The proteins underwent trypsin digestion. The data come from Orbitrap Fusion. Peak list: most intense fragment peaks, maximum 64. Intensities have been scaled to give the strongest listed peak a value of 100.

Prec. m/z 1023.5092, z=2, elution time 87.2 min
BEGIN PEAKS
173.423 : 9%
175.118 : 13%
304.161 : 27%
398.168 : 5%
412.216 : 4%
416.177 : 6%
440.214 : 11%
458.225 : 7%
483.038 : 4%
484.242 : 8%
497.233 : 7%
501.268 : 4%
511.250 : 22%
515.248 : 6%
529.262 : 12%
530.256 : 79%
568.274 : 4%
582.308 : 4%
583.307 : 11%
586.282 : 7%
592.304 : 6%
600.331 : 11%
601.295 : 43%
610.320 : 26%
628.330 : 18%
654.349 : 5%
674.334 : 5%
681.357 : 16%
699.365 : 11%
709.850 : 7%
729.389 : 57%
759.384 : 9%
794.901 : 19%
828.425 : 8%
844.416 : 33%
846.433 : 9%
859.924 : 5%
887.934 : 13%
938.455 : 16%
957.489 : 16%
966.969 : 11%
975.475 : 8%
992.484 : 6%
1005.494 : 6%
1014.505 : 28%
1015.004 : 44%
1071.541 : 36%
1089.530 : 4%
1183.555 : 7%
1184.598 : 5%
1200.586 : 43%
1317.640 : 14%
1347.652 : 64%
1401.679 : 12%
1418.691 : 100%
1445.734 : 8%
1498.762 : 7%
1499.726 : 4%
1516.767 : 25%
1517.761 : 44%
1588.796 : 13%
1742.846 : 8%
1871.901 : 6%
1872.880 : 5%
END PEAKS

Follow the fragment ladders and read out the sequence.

Precursor neutral mass is 2045.004 Da (m/z 1023.5092, charge state 2+).

The y series is read from the C-terminus and starts from water plus a proton (19.018):
y1 175.118: +156.100 = R
y2 304.161: +129.043 = E
y4 530.256: +226.095 = possibly E + P
y5 601.295: +71.039 = A
y6 729.389: +128.094 = K
y7 844.416: +115.027 = D
y8 957.489: +113.073 = L/I
y9 1071.541: +114.052 = N
y10 1200.586: +129.045 = E
y11 1347.652: +147.066 = F
y12 1418.691: +71.039 = A
y13 1517.761: +99.070 = V
y14 1588.796: +71.035 = A
From the final y ion to the full peptide (MH+): 457.22 = a stretch that the mass alone does not identify

The b series goes from the N-terminus, and its starting value is a proton (1.007):
b(n) 458.225: +457.218 = a stretch that the mass alone does not identify
b(n) 529.262: +71.037 = A
b(n) 628.330: +99.068 = V
b(n) 699.365: +71.035 = A
b(n) 846.433: +147.068 = F
b(n) 975.475: +129.042 = E
b(n) 1089.530: +114.055 = N
b(n) 1317.640: +228.110 = possibly D + L/I, or E + V, or M + P
b(n) 1445.734: +128.094 = K
b(n) 1516.767: +71.033 = A
b(n) 1742.846: +226.079 = possibly E + P
b(n) 1871.901: +129.055 = E
Interval from the last b ion to the full peptide (MH+ less H2O): 156.10 = R

These singly charged ions give only part of the sequence: (457.218 Da)AVAFENLDKA(226.079 Da)ER. L is written for L/I.

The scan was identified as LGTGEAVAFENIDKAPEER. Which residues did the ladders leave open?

Gap 457.218 -> LGTGE (457.217)
Gap 226.079 -> PE (226.095)
Total: 2045.007 Da calculated, 2045.004 Da from the precursor.

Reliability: almost certain
Fragment assignments:
ion	m/z
y12+	1418.691
y4+	530.256
y11+	1347.652
y6+	729.389
precursor-NH3++	1015.004
y13+	1517.761
y5+	601.295
y10+	1200.586
y9+	1071.541
y7+	844.416
precursor-H2O++	1014.505
y2+	304.161
b7-H2O+	610.320
b15+	1516.767
b6-H2O+	511.250
y14++	794.901
b7+	628.330
y17++	938.455
y8+	957.489
b8-H2O+	681.357
b13+	1317.640
y14+	1588.796
y16++	887.934
y1+	175.118
b6+	529.262
y12-NH3+	1401.679
y18++	966.969
a7+	600.331
b8+	699.365
b5-H2O+	440.214
b9+	846.433
y13++	759.384
b9-H2O+	828.425
b17+	1742.846
b14+	1445.734
b10+	975.475
y12++	709.850
b15-H2O+	1498.762
y10-NH3+	1183.555
b5+	458.225
b18+	1871.901
y3-NH3+	416.177
b12-H2O+	1184.598
y11++	674.334
internal DKAP	412.216
a6+	501.268
b11+	1089.530
b15-NH3+	1499.726